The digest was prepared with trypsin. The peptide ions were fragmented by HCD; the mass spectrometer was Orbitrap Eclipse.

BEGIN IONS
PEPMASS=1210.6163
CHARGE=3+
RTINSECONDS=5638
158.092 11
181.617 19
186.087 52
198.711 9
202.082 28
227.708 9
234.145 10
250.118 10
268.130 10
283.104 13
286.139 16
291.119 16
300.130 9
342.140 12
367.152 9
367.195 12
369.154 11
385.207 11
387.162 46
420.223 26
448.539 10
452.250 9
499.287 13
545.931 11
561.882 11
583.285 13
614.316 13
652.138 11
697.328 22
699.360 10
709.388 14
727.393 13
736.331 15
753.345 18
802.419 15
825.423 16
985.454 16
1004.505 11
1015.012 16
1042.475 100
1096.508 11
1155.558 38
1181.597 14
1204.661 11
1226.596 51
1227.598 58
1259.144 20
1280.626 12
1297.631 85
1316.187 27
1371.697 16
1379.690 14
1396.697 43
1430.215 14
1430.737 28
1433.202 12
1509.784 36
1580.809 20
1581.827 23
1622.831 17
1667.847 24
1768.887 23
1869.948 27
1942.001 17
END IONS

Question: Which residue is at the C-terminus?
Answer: It is lysine (K).

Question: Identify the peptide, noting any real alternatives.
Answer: NANSPTSVTQLGVAYVSATTSALVAAIGC[Carbamidomethyl]KNYWSK
Estimated confidence: confident
Other possibilities: none

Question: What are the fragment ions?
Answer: 158.092: a2+, 186.087: b2+, 202.082: internal NS, 234.145: y2+, 268.130: internal SPT-H2O, 283.104: b3-NH3+, 286.139: internal SPT, 300.130: b3+, 369.154: b4-H2O+, 385.207: internal PTSV, 387.162: b4+, 420.223: y3+, 583.285: y4+, 614.316: internal PTSVTQ, 697.328: y5+, 753.345: b8-H2O+, 825.423: y6+, 985.454: y7+, 1042.475: y8+, 1155.558: y9+, 1226.596: y10+, 1227.598: y10+ isotope, 1259.144: y24++, 1297.631: y11+, 1396.697: y12+, 1509.784: y13+, 1580.809: y14+, 1667.847: y15+, 1768.887: y16+, 1869.948: y17+

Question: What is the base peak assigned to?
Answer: Ion: y8+. m/z: 1042.475. Corresponds to the last 8 residues (GCKNYWSK), charge 1+.

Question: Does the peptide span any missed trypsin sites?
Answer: 1: after K30.